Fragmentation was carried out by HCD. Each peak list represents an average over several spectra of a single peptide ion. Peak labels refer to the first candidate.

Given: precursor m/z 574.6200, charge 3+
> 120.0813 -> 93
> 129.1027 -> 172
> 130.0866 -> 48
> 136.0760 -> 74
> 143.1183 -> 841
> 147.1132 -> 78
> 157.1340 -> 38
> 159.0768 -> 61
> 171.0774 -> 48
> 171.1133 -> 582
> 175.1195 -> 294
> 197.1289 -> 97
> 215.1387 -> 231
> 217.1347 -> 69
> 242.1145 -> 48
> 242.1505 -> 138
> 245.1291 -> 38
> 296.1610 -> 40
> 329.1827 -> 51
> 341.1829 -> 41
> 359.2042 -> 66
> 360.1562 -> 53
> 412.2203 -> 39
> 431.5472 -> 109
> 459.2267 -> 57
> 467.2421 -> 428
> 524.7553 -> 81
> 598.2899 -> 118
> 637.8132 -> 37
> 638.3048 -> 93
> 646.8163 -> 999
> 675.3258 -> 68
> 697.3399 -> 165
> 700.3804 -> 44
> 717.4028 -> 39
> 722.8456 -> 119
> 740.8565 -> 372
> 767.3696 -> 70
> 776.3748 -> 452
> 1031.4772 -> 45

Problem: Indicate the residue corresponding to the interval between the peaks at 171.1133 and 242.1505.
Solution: Observed difference: 71.0372. Matching residue: alanine (A). Residue mass: 71.0371.

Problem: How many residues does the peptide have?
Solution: Peptide length = 16 residues.

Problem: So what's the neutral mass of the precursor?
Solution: 1720.838 Da. Working: subtract the proton mass 1.00728 from the m/z, then multiply by 3.

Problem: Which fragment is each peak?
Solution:
- 120.0813: imm. F
- 143.1183: a2
- 159.0768: int. AS
- 171.1133: b2
- 175.1195: y1
- 217.1347: int. PF-CO
- 242.1505: b3
- 245.1291: int. PF
- 329.1827: b4
- 359.2042: y6²⁺
- 360.1562: int. PFD
- 412.2203: b5-H2O
- 467.2421: y8²⁺
- 524.7553: y9²⁺
- 598.2899: y10²⁺
- 637.8132: y11-H2O²⁺
- 638.3048: y11-NH3²⁺
- 646.8163: y11²⁺
- 697.3399: y12²⁺
- 700.3804: y6-NH3
- 717.4028: y6
- 740.8565: y13²⁺
- 767.3696: y14-H2O²⁺
- 776.3748: y14²⁺
- 1031.4772: y9-NH3

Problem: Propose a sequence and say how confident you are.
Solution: GLASTPFDSEGVRTER
Est. probability: 99%

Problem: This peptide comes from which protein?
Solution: Metalloprotease PmbA (pmbA, P0AFK0), residues 300 to 315.

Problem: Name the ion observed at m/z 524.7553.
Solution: That's y9²⁺ at m/z 524.7553, in other words the last 9 residues (DSEGVRTER), charge 2+.